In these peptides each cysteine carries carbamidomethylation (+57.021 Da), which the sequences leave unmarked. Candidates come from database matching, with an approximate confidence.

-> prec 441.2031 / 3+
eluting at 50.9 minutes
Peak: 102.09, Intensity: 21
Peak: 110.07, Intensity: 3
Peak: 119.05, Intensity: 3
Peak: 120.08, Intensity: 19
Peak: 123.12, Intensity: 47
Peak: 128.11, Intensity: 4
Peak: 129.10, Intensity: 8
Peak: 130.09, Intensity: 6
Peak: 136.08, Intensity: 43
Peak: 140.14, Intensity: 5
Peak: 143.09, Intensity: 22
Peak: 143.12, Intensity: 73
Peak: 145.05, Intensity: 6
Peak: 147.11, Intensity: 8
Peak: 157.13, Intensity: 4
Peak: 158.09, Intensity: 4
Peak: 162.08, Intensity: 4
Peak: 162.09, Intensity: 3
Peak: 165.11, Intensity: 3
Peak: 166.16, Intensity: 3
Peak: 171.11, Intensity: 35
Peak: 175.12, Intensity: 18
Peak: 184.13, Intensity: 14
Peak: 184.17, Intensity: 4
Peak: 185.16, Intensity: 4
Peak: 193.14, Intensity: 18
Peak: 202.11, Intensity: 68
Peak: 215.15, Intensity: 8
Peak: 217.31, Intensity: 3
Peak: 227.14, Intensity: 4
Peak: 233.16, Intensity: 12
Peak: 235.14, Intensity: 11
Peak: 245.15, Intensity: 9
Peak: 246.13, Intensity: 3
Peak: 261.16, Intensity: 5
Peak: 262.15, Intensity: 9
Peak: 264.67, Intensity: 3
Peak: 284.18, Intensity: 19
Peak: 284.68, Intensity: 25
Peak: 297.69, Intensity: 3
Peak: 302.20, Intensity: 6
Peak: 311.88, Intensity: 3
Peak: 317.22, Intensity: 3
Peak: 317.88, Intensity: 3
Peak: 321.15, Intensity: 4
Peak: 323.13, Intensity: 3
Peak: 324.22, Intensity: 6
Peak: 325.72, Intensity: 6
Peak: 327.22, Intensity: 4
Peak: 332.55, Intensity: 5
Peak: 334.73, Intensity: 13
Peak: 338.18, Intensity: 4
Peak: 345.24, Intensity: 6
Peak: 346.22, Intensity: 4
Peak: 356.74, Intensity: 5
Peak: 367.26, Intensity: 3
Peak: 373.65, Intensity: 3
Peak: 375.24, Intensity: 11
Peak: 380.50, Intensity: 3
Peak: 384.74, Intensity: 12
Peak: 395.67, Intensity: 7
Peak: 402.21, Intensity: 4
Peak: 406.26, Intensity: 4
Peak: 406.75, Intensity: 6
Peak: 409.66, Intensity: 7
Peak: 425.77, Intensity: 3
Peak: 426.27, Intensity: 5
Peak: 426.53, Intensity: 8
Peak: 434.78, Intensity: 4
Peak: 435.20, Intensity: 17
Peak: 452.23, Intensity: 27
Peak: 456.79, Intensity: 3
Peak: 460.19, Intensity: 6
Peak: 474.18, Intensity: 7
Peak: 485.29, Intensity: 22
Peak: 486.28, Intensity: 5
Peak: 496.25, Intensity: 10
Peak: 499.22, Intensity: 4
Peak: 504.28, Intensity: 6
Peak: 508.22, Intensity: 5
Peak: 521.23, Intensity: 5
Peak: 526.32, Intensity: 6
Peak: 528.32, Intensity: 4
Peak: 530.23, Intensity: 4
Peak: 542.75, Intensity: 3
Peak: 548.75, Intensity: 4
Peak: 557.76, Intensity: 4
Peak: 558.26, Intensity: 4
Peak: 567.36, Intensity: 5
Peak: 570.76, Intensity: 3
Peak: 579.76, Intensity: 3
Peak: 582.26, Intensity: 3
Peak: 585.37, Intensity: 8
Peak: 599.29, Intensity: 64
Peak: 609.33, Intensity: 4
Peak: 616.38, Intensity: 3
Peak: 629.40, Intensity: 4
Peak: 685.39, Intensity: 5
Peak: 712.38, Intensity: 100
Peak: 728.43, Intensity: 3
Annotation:
175.12	y1 +R
262.15	y2 +S
375.24	y3 +I
504.28	y4 +E
530.23	y9^2
579.76	y10^2 +V
158.09	y1-17
521.23	y9-18^2
570.76	y10-18^2
235.14	a2
435.20	parent-18^3
136.08	imm Y
Shortlist:
1. YVSSLTEEISR and a calcium ion in place of two protons (+37.947 Da), position not fixed by the fragments (low)
Observed mass: 1320.587 Da

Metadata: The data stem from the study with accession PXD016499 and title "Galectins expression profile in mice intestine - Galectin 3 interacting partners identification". Origin (species): Mus musculus. The digestion used trypsin. The spectra were recorded with HCD fragmentation.